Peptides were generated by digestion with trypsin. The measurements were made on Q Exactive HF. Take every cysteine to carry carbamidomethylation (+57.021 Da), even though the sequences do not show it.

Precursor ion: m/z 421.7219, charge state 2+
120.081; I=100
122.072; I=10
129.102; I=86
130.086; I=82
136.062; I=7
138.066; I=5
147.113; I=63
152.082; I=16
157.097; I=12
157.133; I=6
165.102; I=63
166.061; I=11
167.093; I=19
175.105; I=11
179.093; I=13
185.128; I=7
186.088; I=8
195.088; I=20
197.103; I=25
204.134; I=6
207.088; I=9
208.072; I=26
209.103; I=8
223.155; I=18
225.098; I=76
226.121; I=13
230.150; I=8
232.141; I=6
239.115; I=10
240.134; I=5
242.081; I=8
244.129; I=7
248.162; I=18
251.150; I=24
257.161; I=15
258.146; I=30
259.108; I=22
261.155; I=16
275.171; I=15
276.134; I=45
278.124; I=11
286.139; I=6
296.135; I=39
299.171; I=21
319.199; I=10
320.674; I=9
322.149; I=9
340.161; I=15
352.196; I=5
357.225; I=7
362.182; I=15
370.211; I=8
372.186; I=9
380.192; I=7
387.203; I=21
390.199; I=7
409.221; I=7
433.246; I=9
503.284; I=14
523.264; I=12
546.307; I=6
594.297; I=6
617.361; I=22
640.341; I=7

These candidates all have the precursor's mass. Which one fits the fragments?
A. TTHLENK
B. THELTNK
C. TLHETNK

A = TTHLENK. A count of matched b and y ions gives 7 for A, 3 for B and 3 for C.

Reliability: high
Explained peaks: {"y1-H2O": 129.102, "y1-NH3": 130.086, "y1": 147.113, "a2": 175.105, "y2-NH3": 244.129, "y2": 261.155, "y5 2+": 320.674, "b3-H2O": 322.149, "b3": 340.161, "internal-THL": 352.196, "internal-HLE-H2O": 362.182, "y3-H2O": 372.186, "internal-HLE": 380.192, "y3": 390.199, "y4": 503.284, "y5": 640.341}